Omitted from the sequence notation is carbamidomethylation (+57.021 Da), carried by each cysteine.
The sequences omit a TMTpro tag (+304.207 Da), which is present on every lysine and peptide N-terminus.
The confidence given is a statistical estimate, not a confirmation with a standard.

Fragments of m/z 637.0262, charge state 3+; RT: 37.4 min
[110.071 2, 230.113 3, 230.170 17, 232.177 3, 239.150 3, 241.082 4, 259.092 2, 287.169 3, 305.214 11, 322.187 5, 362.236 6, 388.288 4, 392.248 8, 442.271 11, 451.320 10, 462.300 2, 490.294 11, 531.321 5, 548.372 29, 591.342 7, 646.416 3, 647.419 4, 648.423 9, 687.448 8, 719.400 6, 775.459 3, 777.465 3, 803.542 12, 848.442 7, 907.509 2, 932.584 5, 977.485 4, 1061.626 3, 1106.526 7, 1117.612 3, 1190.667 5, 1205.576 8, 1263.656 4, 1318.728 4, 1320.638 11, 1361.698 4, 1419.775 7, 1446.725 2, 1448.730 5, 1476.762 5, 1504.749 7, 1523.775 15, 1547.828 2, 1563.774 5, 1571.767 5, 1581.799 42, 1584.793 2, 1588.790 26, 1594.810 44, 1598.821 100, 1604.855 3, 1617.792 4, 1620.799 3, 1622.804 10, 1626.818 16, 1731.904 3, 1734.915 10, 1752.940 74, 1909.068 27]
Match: GQTQEEEVRPK - near certain, 99%
Formula: C69[13C]14H139N19[15N]4O27
Monoisotopic mass: 1908.0562 Da
Matched intensity: 27%
Cleavages seen: 9 of 10
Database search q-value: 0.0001
Source protein: Protein CASC3 (Casc3, Q8K3W3)
Fragment matches: 305.21 [cleaved tag]; 362.24 [b1]; 451.32 [y1]; 462.30 [a2]; 490.29 [b2]; 531.32 [y6++]; 548.37 [y2]; 591.34 [b3]; 687.45 [y3-NH3]; 719.40 [b4]; 803.54 [y4]; 848.44 [b5]; 932.58 [y5]; 977.49 [b6]; 1061.63 [y6]; 1106.53 [b7]; 1190.67 [y7]; 1318.73 [y8]; 1361.70 [b9]; 1419.78 [y9]; 1547.83 [y10]; 1909.07 [precursor]

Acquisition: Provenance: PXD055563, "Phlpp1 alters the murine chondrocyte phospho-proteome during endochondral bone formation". The sample analysed here came from Mus musculus. Recorded for this sample: material: chondrocytes; extract: total protein (unenriched); fraction: 07. The protein sample was treated with trypsin for digestion. Recorded on Orbitrap Fusion Lumos.